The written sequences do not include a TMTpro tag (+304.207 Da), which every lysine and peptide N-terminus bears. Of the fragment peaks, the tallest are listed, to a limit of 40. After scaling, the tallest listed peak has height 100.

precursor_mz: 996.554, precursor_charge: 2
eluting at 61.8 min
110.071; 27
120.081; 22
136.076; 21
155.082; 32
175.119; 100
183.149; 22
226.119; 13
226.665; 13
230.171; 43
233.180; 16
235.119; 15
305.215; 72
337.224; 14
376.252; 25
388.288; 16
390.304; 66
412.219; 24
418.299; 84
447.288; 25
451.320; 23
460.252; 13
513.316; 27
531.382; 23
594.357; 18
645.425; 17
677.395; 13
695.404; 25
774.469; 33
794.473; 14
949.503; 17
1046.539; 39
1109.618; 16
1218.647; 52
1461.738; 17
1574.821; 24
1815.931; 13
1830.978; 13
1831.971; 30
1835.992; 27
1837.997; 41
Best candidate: IINEPTAAAIAYGLDR [strong]
Modified residues: only the fixed ones; Molecular formula: C83[13C]7H147N21[15N]2O27; Share of listed intensity explained: 49%; Bond coverage: 7 of 15; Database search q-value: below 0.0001; Order not fixed by the main ion series: P5-A7, A8-Y12, G13-D15
Assigned peaks:
136.076 Y immonium
175.119 y1
305.215 cleaved tag
390.304 a1
412.219 PTAAA internal
418.299 b1
460.252 y4
531.382 b2
645.425 b3
774.469 b4
949.503 y9
1218.647 y12
1461.738 y14
1574.821 y15

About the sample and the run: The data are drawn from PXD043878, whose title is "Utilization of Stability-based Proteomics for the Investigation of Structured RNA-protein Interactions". The origin of the sample is Homo sapiens. Sample conditions: strain: LNCaP; material: nuclear lysate. The protein sample was treated with trypsin for digestion. Instrument: Orbitrap Exploris 480, HCD.